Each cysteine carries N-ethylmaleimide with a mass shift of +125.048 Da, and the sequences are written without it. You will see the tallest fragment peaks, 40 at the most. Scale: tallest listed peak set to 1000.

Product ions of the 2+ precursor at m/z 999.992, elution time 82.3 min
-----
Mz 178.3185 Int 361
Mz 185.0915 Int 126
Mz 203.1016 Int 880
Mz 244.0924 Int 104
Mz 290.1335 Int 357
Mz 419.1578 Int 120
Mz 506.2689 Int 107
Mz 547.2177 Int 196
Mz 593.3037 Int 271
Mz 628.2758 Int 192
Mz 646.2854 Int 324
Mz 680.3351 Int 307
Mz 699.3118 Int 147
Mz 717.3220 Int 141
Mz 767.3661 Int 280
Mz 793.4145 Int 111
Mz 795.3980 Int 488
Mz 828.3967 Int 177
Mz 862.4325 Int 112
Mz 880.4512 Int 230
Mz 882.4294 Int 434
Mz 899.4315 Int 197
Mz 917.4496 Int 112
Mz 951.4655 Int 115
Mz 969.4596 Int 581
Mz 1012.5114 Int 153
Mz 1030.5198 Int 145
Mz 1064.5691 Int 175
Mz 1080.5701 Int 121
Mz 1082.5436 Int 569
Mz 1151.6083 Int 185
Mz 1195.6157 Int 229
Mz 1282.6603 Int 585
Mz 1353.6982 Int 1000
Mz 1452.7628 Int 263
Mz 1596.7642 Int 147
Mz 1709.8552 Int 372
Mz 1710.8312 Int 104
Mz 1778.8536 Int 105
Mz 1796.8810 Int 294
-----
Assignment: ATMDQVASLLSSPSHALSPS [medium]; alternatively ATMDQVASLLSSPSHAISPS [very low]
I/L variants: identical fragment masses.
Assigned peaks (top candidate):
185.0915,y2-H2O+
203.1016,y2+
244.0924,internal DQ
290.1335,y3+
419.1578,b4+
506.2689,internal PSHAL
547.2177,b5+
593.3037,y6-H2O+
628.2758,b6-H2O+
646.2854,b6+
680.3351,y7-H2O+
699.3118,b7-H2O+
717.3220,b7+
795.3980,y8+
882.4294,y9+
899.4315,b9-H2O+
969.4596,y10+
1012.5114,b10-H2O+
1030.5198,b10+
1082.5436,y11+
1282.6603,y13+
1353.6982,y14+
1452.7628,y15+
1596.7642,b16+
1709.8552,b17+
1778.8536,b18-H2O+
1796.8810,b18+

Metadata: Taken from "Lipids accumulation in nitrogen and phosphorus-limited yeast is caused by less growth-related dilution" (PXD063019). The study's record names Yarrowia lipolytica and Rhodotorula toruloides. Conditions of this sample: strain: IFO0880; material: cells; method: label-free data-dependent acquisition, Orbitrap Fusion Lumos. Peptides were generated by digestion with trypsin. Fragmentation by HCD.